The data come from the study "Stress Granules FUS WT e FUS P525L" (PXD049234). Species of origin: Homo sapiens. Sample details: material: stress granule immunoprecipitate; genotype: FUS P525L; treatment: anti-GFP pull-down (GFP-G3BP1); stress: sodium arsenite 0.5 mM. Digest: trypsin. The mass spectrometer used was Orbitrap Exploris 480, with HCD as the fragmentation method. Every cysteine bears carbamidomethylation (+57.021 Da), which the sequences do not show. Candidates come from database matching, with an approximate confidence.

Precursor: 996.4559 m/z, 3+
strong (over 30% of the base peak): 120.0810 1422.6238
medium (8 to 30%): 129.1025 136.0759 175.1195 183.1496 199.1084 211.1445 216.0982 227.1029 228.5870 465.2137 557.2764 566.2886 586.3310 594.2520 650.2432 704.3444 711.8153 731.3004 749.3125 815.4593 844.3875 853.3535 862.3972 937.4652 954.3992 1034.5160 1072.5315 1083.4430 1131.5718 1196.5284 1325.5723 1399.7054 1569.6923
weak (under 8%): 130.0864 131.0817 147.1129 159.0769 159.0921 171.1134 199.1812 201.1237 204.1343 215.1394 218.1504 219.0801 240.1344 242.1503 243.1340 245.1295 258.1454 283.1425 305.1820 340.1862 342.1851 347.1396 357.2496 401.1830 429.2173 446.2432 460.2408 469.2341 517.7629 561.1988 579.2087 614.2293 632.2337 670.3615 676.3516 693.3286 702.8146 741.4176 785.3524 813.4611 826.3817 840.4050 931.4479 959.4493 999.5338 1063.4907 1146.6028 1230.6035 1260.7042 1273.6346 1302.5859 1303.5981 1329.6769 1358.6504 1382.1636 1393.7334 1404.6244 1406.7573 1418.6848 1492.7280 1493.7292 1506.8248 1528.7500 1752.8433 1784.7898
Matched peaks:
1422.62 → y12
120.08 → Imm-F
749.31 → b8
1083.44 → y9
954.40 → y8
227.10 → internal PE
711.82 → y12(2+)
862.40 → b9
1196.53 → y10
1569.69 → y13
211.14 → internal LP
129.10 → y1-H2O
704.34 → internal PIMSQF
183.15 → internal LP-CO
1072.53 → b11
1325.57 → y11
853.35 → y7
844.39 → b9-H2O
216.10 → internal SQ
731.30 → b8-H2O
650.24 → b7
557.28 → internal PIMSQ
594.25 → y5
199.11 → internal PE-CO
465.21 → y4
632.23 → b7-H2O
147.11 → y1
340.19 → internal PEI
693.33 → y6
159.08 → internal SA
785.35 → y13(2+)
959.45 → b10
171.11 → internal AV
429.22 → internal PIMS
1063.49 → y18(2+)
342.19 → internal PIM
219.08 → internal SM
130.09 → y1-NH3
1784.79 → y15
347.14 → internal MSQ
201.12 → y2-NH3
561.20 → b6-H2O
215.14 → internal EI-CO
579.21 → b6
1404.62 → y12-H2O
245.13 → internal IM
243.13 → internal EI
131.08 → internal SA-CO
305.18 → y3
218.15 → y2
702.81 → y12-H2O(2+)
First choice: SGSSMEAVLPIMSQFPEIETCVECSAK
Confidence: 99%
PTMs: only the fixed ones
Chemical formula: C125H203N31O45S4
Calculated monoisotopic mass: 2986.3432 Da
Precursor mass error: +0.9 ppm
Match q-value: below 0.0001
From protein: Mitochondrial Rho GTPase 2 (RHOT2, Q8IXI1)
Protein positions: 124-150
Residues whose order the peaks leave open: S1-E6, S13-Q14